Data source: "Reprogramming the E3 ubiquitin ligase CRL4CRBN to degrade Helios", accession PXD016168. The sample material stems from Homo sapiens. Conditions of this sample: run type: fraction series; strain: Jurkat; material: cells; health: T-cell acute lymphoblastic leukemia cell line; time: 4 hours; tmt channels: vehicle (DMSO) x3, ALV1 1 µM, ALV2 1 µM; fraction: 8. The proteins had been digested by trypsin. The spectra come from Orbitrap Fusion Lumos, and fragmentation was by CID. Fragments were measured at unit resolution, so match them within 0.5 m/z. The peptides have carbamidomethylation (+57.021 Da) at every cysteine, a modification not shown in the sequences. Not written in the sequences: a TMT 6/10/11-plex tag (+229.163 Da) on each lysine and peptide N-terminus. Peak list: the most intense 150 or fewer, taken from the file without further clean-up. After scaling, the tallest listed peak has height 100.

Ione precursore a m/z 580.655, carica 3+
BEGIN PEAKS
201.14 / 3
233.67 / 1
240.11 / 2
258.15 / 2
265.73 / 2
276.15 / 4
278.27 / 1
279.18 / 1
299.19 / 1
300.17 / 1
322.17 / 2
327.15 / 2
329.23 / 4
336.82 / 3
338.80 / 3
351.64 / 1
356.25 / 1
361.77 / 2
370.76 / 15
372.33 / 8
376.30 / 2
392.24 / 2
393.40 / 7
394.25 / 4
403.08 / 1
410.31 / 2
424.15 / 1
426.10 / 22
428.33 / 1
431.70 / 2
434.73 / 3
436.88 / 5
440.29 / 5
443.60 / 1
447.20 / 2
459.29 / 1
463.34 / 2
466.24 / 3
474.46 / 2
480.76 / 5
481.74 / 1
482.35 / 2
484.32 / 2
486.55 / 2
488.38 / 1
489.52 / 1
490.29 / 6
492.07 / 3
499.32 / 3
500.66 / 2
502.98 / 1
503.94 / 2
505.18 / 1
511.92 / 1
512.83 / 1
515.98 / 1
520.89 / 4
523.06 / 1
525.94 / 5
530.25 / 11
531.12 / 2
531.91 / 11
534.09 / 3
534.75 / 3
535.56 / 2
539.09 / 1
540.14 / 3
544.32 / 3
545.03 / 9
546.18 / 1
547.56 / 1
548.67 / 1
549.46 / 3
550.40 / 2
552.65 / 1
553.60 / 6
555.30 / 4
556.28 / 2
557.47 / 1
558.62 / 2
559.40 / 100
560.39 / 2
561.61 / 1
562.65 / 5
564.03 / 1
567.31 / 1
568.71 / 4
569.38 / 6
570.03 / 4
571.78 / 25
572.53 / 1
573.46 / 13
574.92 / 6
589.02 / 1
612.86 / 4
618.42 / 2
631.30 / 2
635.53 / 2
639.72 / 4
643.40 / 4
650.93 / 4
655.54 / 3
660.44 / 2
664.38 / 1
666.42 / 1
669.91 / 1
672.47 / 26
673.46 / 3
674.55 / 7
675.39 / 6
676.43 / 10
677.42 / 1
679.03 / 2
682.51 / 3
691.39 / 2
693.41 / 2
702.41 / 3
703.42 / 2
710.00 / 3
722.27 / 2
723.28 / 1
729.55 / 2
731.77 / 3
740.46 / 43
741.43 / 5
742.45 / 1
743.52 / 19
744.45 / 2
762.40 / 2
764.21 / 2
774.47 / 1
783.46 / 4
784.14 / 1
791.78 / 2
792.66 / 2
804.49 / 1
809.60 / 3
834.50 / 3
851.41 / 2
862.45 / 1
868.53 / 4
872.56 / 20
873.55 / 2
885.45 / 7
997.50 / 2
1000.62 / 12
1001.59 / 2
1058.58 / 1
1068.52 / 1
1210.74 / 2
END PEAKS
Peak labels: 322.17 y2, 530.25 y4, 643.40 y5, 740.46 y6, 370.76 y6^2+, 868.53 y7, 434.73 y7^2+, 499.32 y8^2+, 474.46 b2, 573.46 b3, 672.47 b4, 743.52 b5, 872.56 b6, 1000.62 b7, 674.55 b10^2+, 710.00 b11^2+, 783.46 b12^2+, 531.12 y4 13C, 673.46 b4 13C, 741.43 y6 13C, 744.45 b5 13C, 873.55 b6 13C, 1001.59 b7 13C
Top candidate: MLVVAEQPLHAM(ox)R
Certainty: almost certain, 99%
Alternatives: none
Modified residues: oxidation on M12 | Formula: C73[13C]4H131N20[15N]O20S2 | Bond coverage: 11 of 12 | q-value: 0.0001 | Taxon: Homo sapiens | Neutral mass: 1738.943 Da